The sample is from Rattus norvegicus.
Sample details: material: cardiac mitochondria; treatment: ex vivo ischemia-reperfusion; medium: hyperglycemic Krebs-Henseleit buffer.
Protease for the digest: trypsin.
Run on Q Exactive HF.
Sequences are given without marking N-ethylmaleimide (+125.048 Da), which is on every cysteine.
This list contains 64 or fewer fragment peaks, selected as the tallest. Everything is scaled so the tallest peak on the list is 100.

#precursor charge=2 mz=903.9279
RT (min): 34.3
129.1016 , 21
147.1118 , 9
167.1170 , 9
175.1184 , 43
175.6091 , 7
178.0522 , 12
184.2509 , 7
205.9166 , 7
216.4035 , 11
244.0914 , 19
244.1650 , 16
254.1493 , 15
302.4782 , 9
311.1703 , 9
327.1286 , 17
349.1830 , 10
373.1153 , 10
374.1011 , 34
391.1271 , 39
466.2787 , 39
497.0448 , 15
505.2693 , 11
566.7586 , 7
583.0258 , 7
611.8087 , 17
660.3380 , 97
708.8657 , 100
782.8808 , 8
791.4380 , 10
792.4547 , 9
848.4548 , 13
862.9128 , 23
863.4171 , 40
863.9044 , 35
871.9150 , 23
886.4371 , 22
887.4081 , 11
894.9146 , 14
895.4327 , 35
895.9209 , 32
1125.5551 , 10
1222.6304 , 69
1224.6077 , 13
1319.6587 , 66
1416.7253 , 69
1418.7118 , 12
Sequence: QDM(+15.99)PPPGGYGPIDYKR
Reliability: 99%
Not ruled out: none
Precursor error: +0.3 ppm
Explained intensity: 61%
Order not fixed by the main ion series: Q1-D2, G7-Y9, P11-D13, Y14-K15
Peaks accounted for: [(708.8657, "y13 2+"), (660.3380, "y12 2+"), (1222.6304, "y11"), (1416.7253, "y13"), (1319.6587, "y12"), (175.1184, "y1"), (391.1271, "b3"), (466.2787, "y3"), (374.1011, "b3-NH3"), (244.0914, "b2"), (327.1286, "b3-CH4SO"), (611.8087, "y11 2+"), (894.9146, "prec-H2O 2+"), (848.4548, "y7"), (1125.5551, "y10"), (349.1830, "internal PPPG"), (373.1153, "b3-H2O"), (791.4380, "y6")]